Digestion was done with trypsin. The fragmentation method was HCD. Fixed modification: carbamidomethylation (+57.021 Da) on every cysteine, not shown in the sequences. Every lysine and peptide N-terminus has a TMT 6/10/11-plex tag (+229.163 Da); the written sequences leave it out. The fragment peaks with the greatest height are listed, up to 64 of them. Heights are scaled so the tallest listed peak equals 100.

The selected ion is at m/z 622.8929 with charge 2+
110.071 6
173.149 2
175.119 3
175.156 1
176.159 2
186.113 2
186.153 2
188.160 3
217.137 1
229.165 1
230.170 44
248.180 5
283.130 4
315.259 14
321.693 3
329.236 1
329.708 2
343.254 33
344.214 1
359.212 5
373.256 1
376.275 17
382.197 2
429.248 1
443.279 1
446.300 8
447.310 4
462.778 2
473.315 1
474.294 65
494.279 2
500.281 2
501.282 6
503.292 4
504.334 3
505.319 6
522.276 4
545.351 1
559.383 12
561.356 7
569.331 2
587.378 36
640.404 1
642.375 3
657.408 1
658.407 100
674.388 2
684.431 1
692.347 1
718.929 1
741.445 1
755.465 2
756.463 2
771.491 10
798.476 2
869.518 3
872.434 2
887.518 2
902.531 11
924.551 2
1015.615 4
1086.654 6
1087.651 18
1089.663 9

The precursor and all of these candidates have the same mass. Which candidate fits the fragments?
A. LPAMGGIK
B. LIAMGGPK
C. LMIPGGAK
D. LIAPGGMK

C, peptide LMIPGGAK. The counts of b and y ions that match are 5 for A, 6 for B, 15 for C and 4 for D.

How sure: almost certain, 99%
Explained peaks: 376.275 [y1 +K] | 447.310 [y2 +A] | 504.334 [y3 +G] | 561.356 [y4 +G] | 658.407 [y5 +P] | 329.708 [y5^2+] | 771.491 [y6 +I] | 902.531 [y7 +M] | 343.254 [b1 +L] | 474.294 [b2 +M] | 587.378 [b3 +I] | 684.431 [b4 +P] | 741.445 [b5 +G] | 798.476 [b6 +G] | 869.518 [b7 +A] | 315.259 [a1] | 446.300 [a2] | 559.383 [a3] | 230.170 [cleaved tag]